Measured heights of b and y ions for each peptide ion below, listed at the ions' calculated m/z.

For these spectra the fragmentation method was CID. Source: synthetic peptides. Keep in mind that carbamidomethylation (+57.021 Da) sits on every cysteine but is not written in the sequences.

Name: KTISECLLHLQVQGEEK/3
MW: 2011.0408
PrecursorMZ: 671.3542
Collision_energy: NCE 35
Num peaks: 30
276.155 50 y2
462.219 50 y4
534.278 120 y9^2
541.787 100 b9^2
559.309 20 b5
590.278 70 y5
598.329 60 b10^2
647.362 20 y11^2
662.358 110 b11^2
689.346 90 y6
711.892 40 b12^2
719.339 20 b6
727.377 90 y12^2
775.922 40 b13^2
791.898 80 y13^2
804.432 20 b14^2
817.405 120 y7
832.423 30 b7
835.414 350 y14^2
868.954 280 b15^2
891.956 559 y15^2
930.489 150 y8
933.475 270 b16^2
942.480 999 y16^2
945.507 90 b8
1067.548 90 y9
1082.566 20 b9
1180.632 20 y10
1195.650 20 b10
1422.777 10 b12

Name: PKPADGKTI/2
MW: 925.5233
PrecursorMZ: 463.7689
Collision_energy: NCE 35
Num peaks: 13
226.155 450 b2
233.150 40 y2
347.698 20 b7^2
351.195 50 y7^2
394.245 20 b4
398.222 70 b8^2
415.243 40 y8^2
418.266 90 y4
509.272 90 b5
533.293 30 y5
604.330 10 y6
694.388 70 b7
701.383 999 y7

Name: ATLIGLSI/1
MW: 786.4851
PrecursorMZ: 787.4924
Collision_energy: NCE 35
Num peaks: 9
286.176 20 b3
389.239 30 y4
399.260 100 b4
456.282 220 b5
502.324 210 y5
569.366 999 b6
615.408 150 y6
656.398 639 b7
716.455 20 y7

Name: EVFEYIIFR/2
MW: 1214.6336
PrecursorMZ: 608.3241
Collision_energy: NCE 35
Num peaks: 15
175.119 30 y1
229.118 90 b2
322.187 649 y2
376.187 30 b3
435.271 999 y3
494.269 390 y7^2
505.229 80 b4
548.355 669 y4
668.293 70 b5
711.419 809 y5
781.377 110 b6
840.461 270 y6
894.461 100 b7
987.530 440 y7
1041.529 30 b8

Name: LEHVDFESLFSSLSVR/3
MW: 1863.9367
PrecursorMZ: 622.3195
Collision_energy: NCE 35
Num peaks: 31
243.134 10 b2
274.187 190 y2
324.687 30 y6^2
361.219 639 y3
380.193 60 b3
398.222 240 y7^2
435.703 40 b7^2
454.764 30 y8^2
474.303 420 y4
479.261 80 b4
498.280 50 y9^2
535.761 480 b9^2
561.336 500 y5
562.801 180 y10^2
594.288 200 b5
609.295 839 b10^2
648.367 999 y6
652.812 500 b11^2
696.328 270 b12^2
741.357 60 b6
752.870 589 b13^2
795.436 779 y7
796.386 779 b14^2
811.912 20 y14^2
845.920 130 b15^2
870.399 110 b7
908.520 20 y8
957.431 160 b8
995.552 20 y9
1070.515 240 b9
1217.584 20 b10

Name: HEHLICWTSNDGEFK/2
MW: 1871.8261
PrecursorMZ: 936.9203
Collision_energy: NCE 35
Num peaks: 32
267.109 30 b2
294.181 70 y2
404.168 40 b3
423.224 20 y3
480.245 300 y4
488.727 10 b7^2
517.252 190 b4
595.272 70 y5
630.336 400 b5
697.301 40 b11^2
709.315 80 y6
725.812 60 b12^2
790.366 370 b6
796.347 230 y7
803.870 609 y13^2
863.868 290 b14^2
868.391 120 y14^2
897.395 450 y8
976.446 200 b7
1077.493 200 b8
1083.474 320 y9
1164.526 40 b9
1243.505 999 y10
1278.568 80 b10
1356.589 769 y11
1393.595 490 b11
1450.617 30 b12
1469.673 350 y12
1579.659 240 b13
1606.732 619 y13
1726.728 30 b14
1735.774 30 y14

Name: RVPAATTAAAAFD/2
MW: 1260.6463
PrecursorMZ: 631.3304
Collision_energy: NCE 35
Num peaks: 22
256.177 30 b2
281.113 170 y2
352.150 50 y3
384.722 10 b8^2
420.240 60 b9^2
423.187 50 y4
424.267 20 b4
455.759 230 b10^2
491.277 999 b11^2
494.225 40 y5
495.304 40 b5
565.262 639 y6
596.352 50 b6
666.309 20 y7
697.399 20 b7
767.357 20 y8
768.436 90 b8
838.394 10 y9
839.473 110 b9
910.510 170 b10
981.548 410 b11
1006.484 60 y11

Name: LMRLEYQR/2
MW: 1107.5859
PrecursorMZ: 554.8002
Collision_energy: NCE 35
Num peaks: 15
175.119 200 y1
245.132 60 b2
303.178 40 y2
401.233 280 b3
403.715 60 b6^2
432.738 160 y6^2
466.241 949 y3
467.744 210 b7^2
498.258 160 y7^2
514.317 90 b4
595.283 230 y4
643.360 999 b5
708.367 709 y5
806.423 330 b6
934.482 699 b7